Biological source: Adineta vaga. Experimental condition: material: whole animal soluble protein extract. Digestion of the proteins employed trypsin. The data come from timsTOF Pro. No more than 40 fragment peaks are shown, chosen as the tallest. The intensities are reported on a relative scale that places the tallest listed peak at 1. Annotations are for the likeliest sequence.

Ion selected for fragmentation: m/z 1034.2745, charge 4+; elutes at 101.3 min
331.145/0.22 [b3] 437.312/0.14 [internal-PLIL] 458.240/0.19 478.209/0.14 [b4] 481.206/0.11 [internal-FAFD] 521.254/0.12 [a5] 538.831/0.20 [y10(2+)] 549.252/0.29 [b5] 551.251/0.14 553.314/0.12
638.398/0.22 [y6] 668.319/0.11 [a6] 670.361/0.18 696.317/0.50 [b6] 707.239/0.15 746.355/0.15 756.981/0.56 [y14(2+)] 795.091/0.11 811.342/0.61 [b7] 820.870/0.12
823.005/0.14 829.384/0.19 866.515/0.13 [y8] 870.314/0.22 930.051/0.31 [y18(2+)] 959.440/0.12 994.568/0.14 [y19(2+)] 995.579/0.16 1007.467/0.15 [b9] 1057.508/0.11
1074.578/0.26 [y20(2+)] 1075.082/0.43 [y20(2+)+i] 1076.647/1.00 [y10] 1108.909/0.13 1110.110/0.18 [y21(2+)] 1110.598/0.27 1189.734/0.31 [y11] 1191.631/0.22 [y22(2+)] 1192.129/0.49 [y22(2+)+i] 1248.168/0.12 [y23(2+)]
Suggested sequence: GC[Propionamide]VFAFDPVGSMTQQLYAC[Carbamidomethyl]EGSAMPLILPILDAHILGK
Match confidence: toss-up, 40%
Other contenders: something else, toss-up, 60%